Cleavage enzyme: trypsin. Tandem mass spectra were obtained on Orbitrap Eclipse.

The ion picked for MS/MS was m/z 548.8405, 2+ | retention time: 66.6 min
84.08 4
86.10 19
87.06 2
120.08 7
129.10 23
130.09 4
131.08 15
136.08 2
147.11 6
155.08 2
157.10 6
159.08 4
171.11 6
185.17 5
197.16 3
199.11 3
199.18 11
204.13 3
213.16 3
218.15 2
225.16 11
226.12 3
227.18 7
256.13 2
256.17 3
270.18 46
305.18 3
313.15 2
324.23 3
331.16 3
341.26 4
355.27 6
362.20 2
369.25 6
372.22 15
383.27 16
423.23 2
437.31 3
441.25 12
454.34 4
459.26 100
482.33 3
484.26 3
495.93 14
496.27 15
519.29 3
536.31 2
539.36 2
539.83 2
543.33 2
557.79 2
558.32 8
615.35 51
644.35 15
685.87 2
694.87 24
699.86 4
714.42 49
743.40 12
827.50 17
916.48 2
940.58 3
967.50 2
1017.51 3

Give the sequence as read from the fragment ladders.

Neutral precursor mass: 1095.666 Da, from m/z 548.8405 at charge 2+.

y ions, from the C-terminus, starting at water plus a proton (19.018):
y1 147.11: +128.09 = K
y2 204.13: +57.02 = G
y3 305.18: +101.05 = T
y4 362.20: +57.02 = G
y5 459.26: +97.06 = P
y6 558.32: +99.06 = V
y7 615.35: +57.03 = G
y8 714.42: +99.07 = V
y9 827.50: +113.08 = L/I
y10 940.58: +113.08 = L/I
Last y ion to whole peptide (MH+): 156.09 = perhaps R, or G + V (order unknown)

b ions in order from the N-terminus, measured from a proton (1.007):
b? 157.10: +156.09 = perhaps R, or G + V (order unknown)
b? 270.18: +113.08 = L/I
b? 383.27: +113.09 = L/I
b? 482.33: +99.06 = V
b? 539.36: +57.03 = G

From these steps alone: [gap 156.09]LLVGVPGTGK. Each L may be isoleucine.

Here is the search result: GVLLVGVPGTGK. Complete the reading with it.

GV accounts for the 156.09 gap (calc. 156.090).
The whole peptide comes to 1095.665 Da, against 1095.666 measured.

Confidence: almost certain, 99%
Assigned peaks:
84.08  K-NH3 immonium
86.10  L/I immonium
129.10  a2
130.09  y1-NH3
131.08  internal-GT-CO
147.11  y1
155.08  internal-PG
157.10  b2
159.08  internal-GT
185.17  internal-VL-CO
199.18  internal-LL-CO
204.13  y2
213.16  internal-VL
227.18  internal-LL
256.13  internal-PGT
256.17  internal-VGV
270.18  b3
305.18  y3
313.15  internal-PGTG
355.27  a4
362.20  y4
369.25  internal-LVGV
383.27  b4
441.25  y5-H2O
454.34  a5
459.26  y5
482.33  b5
539.36  b6
539.83  parent-H2O^2
558.32  y6
615.35  y7
714.42  y8
827.50  y9
940.58  y10